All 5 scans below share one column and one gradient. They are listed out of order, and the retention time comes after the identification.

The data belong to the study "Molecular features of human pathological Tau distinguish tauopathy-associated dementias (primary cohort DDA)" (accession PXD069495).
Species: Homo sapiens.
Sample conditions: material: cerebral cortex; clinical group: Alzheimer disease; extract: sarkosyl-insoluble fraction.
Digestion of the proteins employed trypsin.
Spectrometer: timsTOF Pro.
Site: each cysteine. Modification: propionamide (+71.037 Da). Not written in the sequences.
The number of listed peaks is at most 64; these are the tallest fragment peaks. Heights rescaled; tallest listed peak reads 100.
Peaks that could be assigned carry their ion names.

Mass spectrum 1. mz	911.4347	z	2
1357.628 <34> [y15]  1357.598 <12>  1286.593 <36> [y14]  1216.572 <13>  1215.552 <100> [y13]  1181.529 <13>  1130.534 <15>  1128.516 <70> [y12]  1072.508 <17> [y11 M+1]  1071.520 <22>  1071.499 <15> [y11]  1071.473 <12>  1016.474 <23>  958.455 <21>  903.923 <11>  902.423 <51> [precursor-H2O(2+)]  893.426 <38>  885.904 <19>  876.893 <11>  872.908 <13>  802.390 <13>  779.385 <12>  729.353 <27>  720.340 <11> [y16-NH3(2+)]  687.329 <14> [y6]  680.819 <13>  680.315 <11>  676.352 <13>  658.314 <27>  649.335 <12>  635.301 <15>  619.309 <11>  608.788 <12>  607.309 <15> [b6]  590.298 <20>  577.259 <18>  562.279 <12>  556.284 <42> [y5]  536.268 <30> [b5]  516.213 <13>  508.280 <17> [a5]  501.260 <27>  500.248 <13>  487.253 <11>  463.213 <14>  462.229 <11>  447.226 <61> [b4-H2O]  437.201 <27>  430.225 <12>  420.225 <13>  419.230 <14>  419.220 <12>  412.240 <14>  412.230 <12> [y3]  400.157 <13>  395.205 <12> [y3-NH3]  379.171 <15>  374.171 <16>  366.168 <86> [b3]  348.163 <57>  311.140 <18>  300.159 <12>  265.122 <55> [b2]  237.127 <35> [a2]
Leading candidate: TYTVAASGGGGVNMGSHQK
ID confidence: 0.99
RT: 24.7 min

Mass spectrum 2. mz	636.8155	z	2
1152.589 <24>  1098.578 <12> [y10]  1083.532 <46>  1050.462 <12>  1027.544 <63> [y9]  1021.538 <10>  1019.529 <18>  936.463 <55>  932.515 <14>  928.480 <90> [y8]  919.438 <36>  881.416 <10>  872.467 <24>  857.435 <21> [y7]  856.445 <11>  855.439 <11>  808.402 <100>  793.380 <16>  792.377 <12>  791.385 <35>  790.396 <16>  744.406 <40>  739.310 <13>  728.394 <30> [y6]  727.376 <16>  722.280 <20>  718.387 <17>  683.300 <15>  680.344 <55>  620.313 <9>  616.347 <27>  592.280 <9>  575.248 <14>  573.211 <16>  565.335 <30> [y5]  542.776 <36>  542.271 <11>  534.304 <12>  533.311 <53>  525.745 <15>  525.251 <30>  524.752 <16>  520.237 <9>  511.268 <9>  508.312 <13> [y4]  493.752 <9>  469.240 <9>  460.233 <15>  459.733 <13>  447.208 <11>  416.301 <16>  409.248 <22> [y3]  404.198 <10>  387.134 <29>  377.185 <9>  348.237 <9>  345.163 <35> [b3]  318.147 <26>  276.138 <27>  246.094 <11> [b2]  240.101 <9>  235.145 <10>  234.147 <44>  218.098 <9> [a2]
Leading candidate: CAVAEYGVYVK
ID confidence: 0.99
RT: 43.3 min

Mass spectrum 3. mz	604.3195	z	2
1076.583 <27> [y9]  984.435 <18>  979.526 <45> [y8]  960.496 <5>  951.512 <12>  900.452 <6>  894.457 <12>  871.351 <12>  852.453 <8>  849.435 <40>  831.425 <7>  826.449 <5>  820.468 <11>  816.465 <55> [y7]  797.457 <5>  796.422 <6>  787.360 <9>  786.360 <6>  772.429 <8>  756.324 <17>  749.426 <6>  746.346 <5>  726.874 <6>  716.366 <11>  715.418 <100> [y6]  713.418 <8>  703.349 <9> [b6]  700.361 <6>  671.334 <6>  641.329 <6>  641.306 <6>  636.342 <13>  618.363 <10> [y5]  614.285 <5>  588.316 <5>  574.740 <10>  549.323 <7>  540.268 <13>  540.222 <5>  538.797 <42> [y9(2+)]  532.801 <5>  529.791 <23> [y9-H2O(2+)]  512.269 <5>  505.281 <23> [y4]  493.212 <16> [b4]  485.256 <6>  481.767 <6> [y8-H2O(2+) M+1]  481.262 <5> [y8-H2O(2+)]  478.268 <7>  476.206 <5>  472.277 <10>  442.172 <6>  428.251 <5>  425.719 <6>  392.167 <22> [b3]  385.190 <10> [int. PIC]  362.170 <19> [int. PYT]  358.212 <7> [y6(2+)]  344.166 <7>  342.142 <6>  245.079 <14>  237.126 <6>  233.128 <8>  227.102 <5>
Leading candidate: MPYTPICIAK
ID confidence: 0.99
RT: 54.5 min

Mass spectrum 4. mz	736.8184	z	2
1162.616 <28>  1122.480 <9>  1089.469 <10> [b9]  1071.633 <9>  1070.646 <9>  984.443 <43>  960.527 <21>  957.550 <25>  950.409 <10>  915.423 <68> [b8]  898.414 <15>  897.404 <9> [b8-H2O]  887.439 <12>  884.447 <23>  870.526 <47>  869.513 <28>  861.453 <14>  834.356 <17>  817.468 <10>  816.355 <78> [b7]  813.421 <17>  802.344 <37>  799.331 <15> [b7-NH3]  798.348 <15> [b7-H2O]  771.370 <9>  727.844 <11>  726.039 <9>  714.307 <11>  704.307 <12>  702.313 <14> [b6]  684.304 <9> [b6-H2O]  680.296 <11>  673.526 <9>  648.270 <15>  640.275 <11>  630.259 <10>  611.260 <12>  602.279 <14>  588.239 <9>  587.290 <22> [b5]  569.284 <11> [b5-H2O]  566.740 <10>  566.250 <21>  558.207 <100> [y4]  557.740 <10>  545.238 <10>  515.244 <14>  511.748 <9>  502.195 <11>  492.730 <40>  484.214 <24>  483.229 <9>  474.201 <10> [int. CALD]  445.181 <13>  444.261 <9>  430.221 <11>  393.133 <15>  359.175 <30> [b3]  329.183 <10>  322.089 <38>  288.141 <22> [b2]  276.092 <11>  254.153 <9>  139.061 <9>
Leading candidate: ICALDDNVCM(+15.99)AF
ID confidence: 0.99
RT: 71.0 min

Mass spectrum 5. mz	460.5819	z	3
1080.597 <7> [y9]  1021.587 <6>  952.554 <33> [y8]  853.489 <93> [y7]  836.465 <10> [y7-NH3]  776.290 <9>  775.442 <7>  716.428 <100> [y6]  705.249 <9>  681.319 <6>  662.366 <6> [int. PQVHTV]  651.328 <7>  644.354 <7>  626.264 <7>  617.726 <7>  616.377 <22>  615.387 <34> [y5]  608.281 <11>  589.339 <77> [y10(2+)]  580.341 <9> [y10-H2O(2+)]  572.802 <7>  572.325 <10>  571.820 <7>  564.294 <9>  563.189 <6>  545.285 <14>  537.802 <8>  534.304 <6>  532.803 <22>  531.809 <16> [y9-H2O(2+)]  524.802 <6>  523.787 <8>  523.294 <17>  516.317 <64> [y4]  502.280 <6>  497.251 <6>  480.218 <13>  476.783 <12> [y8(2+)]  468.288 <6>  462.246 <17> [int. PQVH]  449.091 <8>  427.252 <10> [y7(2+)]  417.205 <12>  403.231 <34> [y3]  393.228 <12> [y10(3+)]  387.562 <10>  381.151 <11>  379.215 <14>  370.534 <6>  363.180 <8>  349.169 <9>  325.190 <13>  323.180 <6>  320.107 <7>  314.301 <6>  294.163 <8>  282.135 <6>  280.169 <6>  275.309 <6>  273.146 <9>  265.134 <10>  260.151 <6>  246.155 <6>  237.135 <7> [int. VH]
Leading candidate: SDPQVHTVLVER
ID confidence: 0.99
RT: 29.9 min